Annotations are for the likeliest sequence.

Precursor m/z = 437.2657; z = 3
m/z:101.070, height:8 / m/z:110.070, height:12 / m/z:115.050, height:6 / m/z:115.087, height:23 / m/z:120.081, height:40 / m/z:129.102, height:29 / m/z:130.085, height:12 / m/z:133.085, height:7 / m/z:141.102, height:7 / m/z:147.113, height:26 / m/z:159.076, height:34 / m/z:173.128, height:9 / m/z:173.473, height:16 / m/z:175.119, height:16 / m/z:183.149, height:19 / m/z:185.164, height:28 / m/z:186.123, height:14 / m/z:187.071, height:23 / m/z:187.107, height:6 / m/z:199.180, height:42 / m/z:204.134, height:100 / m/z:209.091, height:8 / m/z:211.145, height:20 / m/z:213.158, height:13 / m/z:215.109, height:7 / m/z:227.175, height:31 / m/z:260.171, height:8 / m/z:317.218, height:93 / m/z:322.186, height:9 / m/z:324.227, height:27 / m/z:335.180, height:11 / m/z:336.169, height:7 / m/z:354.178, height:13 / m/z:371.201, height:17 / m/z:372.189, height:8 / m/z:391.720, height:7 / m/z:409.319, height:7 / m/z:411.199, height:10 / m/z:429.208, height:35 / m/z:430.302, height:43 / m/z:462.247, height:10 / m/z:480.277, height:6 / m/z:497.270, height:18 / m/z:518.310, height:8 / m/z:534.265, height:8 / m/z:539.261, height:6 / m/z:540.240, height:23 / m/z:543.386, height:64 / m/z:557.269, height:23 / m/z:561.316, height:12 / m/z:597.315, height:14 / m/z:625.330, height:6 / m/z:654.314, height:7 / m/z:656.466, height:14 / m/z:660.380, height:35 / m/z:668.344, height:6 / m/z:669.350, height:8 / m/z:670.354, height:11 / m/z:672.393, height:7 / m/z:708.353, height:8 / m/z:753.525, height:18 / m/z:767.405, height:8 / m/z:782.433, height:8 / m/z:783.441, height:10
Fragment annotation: 147.113 (y1), 204.134 (y2), 317.218 (y3), 430.302 (y4), 543.386 (y5), 656.466 (y6), 753.525 (y7), 187.071 (b2), 429.208 (b3), 215.109 (b3^2), 557.269 (b4), 654.314 (b5), 767.405 (b6), 129.102 (y1-H2O), 130.085 (y1-NH3), 186.123 (y2-H2O), 187.107 (y2-NH3), 411.199 (b3-H2O), 539.261 (b4-H2O), 540.240 (b4-NH3), 159.076 (a2), 183.149 (internal-PL-CO), 199.180 (internal-LL-CO), 211.145 (internal-PL), 227.175 (internal-LL), 324.227 (internal-PLL), 371.201 (internal-K[GG]Q), 101.070 (imm. Q)
Rank 1: DAK[GG]QPLLIIGK
Match confidence: confident
Mass error: -1.0 ppm
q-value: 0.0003
Protein match: 2-hydroxyacyl-CoA lyase 1 (Hacl1, Q9QXE0)
Position in protein: 215-225
Organism: Mus musculus
Measured neutral mass: 1308.775 Da

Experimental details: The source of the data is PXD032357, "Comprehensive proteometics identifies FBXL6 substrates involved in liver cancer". The sample analysed here came from Mus musculus. Conditions of this sample: material: liver tissue; health: tumour-adjacent tissue. Proteolysis: trypsin. The instrument was Orbitrap Fusion, and the fragmentation method was HCD.